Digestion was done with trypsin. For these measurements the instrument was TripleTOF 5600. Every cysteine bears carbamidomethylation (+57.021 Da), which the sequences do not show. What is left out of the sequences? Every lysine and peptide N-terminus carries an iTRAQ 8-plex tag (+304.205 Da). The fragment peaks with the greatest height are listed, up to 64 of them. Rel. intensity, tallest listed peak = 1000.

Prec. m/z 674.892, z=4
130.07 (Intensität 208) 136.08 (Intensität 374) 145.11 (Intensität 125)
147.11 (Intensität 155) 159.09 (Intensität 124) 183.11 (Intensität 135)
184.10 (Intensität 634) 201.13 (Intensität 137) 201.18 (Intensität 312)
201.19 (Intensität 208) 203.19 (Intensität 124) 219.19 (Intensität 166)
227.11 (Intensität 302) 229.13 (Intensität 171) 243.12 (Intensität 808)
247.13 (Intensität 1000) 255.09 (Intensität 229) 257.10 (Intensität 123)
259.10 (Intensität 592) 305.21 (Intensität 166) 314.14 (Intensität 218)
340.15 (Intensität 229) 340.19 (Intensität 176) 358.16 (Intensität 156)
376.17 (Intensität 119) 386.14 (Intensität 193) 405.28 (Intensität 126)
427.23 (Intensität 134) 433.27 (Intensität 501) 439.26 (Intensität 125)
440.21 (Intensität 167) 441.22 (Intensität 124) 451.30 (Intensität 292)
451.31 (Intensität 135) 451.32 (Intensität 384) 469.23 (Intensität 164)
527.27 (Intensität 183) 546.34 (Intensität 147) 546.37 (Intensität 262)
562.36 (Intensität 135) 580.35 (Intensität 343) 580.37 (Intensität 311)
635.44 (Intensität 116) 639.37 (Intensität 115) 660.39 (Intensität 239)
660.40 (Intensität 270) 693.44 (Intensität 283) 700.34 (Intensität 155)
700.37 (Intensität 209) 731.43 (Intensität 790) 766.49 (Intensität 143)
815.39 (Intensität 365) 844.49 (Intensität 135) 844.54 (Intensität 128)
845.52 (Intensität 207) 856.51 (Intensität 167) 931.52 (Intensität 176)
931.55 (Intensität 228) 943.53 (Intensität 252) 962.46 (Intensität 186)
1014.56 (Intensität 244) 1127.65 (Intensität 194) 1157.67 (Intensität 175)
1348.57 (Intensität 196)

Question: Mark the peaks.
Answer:
a1 405.28
b1 433.27
y1 451.32
y2 580.37
PELVSL internal 639.37
b3 660.40
y3 693.44
b4 731.43
b5 844.54
y4 856.51
b6 931.55
y5 943.53
y7 1127.65

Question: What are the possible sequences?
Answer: QLNAISPELVSLLASYLEK [0.99]

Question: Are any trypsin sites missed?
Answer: There are none.

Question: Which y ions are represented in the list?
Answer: y1, y2, y3, y4, y5 and y7.